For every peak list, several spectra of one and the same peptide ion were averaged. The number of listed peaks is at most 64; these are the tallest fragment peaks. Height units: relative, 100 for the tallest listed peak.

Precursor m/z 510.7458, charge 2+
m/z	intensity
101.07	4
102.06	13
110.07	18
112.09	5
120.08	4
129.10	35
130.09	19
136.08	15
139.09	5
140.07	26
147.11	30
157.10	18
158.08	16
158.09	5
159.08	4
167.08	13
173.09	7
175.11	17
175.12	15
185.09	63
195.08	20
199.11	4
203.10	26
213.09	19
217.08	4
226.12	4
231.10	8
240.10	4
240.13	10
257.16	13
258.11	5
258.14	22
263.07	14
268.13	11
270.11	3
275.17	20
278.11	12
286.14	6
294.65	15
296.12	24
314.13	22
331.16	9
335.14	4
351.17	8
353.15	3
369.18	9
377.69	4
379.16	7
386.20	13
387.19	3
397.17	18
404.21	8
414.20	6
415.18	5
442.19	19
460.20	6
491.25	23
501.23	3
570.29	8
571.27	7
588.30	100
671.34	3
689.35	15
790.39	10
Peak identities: y1 +K (147.11); y2 +Q (275.17); y3 +E (404.21); y4 +S (491.25); y5 +P (588.30); y5++ (294.65); y6 +T (689.35); y7 +T (790.39); b2 +ET (231.10); y1-H2O (129.10); y1-NH3 (130.09); y2-H2O (257.16); y2-NH3 (258.14); y3-H2O (386.20); y3-NH3 (387.19); y5-H2O (570.29); y5-NH3 (571.27); y5-NH3++ (286.14); y6-H2O (671.34); b2-H2O (213.09); b3-H2O (314.13); b4-H2O (415.18); a1 (102.06); a2 (203.10); internal-PS-CO (157.10); internal-PS-H2O (167.08); internal-PS (185.09); internal-TP (199.11); internal-SE (217.08); internal-EQ-H2O (240.10); internal-EQ (258.11); internal-PSEQ (442.19); imm(Q) (101.07)
Best candidate: ETTTPSEQK
P(correct): 99%
Modified residues: none; Elemental formula: C41H69N11O19; Bond coverage: 7 of 8; Source protein: Glycerol uptake facilitator protein (glpF, P0AER0); Position in protein: 270-278; Species: Escherichia coli; Order not fixed by the main ion series: E1-T2

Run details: Origin (species): Escherichia coli. Fragmentation = HCD.